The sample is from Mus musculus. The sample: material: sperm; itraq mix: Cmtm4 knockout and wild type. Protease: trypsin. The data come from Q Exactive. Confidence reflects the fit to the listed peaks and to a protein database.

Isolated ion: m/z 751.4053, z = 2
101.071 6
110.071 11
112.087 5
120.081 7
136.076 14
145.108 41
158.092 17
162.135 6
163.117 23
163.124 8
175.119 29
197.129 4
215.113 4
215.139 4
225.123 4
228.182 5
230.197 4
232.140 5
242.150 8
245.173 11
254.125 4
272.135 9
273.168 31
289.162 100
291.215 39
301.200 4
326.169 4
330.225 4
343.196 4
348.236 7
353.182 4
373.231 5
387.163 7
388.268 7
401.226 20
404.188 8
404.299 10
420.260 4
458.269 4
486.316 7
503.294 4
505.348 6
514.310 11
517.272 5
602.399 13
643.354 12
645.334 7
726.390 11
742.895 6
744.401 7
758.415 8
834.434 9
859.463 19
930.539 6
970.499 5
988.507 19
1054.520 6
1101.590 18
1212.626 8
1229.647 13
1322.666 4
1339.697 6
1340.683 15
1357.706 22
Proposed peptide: [iTRAQ4plex]-QQLETLQLDGGR (high)
Backbone bonds with an ion: 11 of 11 | Protein: Keratin, type II cytoskeletal 7 (Krt7, Q9DCV7) | Residues: 144-155 | Species: Mus musculus | Residues the ladder does not order: none
Annotation: y1 at 175.119, y2 at 232.140, y3 at 289.162, y4 at 404.188, y5 at 517.272, y6 at 645.334, y7 at 758.415, y8 at 859.463, y9 at 988.507, y10 at 1101.590, y11 at 1229.647, b1 at 273.168, b2 at 401.226, b3 at 514.310, b4 at 643.354, b5 at 744.401, y1-NH3 at 158.092, y2-NH3 at 215.113, y3-NH3 at 272.135, y4-NH3 at 387.163, y9-H2O at 970.499, y11-NH3 at 1212.626, b5-H2O at 726.390, a1 at 245.173, a2 at 373.231, a3 at 486.316, parent-NH3²⁺ at 742.895, int(TL-H2O) at 197.129, int(TL) at 215.139, int(QL) at 242.150, int(TLQ) at 343.196, immonium Q at 101.071, immonium R-NH3 at 112.087, cleaved tag at 145.108